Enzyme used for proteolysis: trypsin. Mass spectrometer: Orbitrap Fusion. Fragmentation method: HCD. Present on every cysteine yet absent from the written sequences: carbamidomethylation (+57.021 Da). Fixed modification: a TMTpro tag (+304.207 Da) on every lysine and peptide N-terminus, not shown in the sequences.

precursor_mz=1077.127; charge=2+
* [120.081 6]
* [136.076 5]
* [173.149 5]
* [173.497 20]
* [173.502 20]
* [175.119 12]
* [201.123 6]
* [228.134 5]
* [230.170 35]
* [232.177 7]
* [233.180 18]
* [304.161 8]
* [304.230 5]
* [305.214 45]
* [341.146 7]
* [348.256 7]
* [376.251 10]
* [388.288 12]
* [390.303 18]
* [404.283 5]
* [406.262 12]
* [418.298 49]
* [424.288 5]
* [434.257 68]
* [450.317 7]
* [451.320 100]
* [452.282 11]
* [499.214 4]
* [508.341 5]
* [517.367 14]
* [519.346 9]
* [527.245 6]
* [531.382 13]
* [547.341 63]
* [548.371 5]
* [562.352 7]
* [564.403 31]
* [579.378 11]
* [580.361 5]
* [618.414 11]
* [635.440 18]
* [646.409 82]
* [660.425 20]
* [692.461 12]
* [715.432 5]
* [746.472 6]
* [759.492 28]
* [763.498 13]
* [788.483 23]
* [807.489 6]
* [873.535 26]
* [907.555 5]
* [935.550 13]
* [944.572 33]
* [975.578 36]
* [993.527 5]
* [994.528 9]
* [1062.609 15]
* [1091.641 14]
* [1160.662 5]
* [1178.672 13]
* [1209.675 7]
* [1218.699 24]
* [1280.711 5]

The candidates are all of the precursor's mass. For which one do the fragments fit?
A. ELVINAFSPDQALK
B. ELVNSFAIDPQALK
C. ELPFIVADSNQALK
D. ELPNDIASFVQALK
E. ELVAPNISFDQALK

Answer: A
Per candidate, the matched b and y ions number 16 for A, 10 for B, 6 for C, 6 for D and 7 for E.

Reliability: near certain, 99%
Peak labels: immonium F 120.08, int IN 228.13, cleaved tag 305.21, int PDQ 341.15, a1+ 406.26, b1+ 434.26, y1+ 451.32, a2+ 519.35, b2+ 547.34, y2+ 564.40, a3+ 618.41, y3+ 635.44, b3+ 646.41, y4-NH3+ 746.47, b4+ 759.49, y4+ 763.50, b5+ 873.54, b6+ 944.57, y6+ 975.58, y7+ 1062.61, b7+ 1091.64, b8-H2O+ 1160.66, b8+ 1178.67, y8+ 1209.68, y9+ 1280.71
Probable second peptide in the scan: ILEQFPGGSIDLQK (2+, m/z 1077.13): b2+ 531.38, y2+ 579.38, b3+ 660.43, y3+ 692.46, b4+ 788.48, y4+ 807.49, b5+ 935.55, y9+ 1218.70